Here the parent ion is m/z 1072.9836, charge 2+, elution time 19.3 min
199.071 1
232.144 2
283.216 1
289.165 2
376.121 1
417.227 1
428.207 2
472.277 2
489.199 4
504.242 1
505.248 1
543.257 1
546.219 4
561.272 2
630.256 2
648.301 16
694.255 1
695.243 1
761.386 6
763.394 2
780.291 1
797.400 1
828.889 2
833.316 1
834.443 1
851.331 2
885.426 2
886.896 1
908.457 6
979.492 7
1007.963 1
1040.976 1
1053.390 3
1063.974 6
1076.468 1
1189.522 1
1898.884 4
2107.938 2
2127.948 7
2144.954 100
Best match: MDELGM[Oxidation]SASDIAFISGSGAGGR
Confidence: very strong, 99%
Elemental formula: C87H141N25O34S2
Precursor error: +0.6 ppm
Matched intensity: 85%
Bonds covered: 15 of 21
Species: Akkermansia muciniphila
Neutral mass: 2143.953 Da
Explained peaks: 232.144 (y2), 289.165 (y3), 376.121 (b3), 417.227 (y5), 489.199 (b4), 543.257 (y7-H2O), 546.219 (b5), 561.272 (y7), 648.301 (y8), 761.386 (y9), 780.291 (b7), 828.889 (y18++), 833.316 (b8-H2O), 851.331 (b8), 885.426 (y19++), 908.457 (y10), 979.492 (y11), 1040.976 (precursor-CH4SO++), 1053.390 (b10), 1063.974 (precursor-H2O++), 1898.884 (y20), 2144.954 (precursor)

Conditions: Sample source (organism): Akkermansia muciniphila ATCC BAA-835. Experimental condition: strain: ATCC BAA-835; treatment: monoculture; medium: BHI base medium; material: cell pellet; time: 24 h. Digestion protease: trypsin. Instrument used: timsTOF Pro.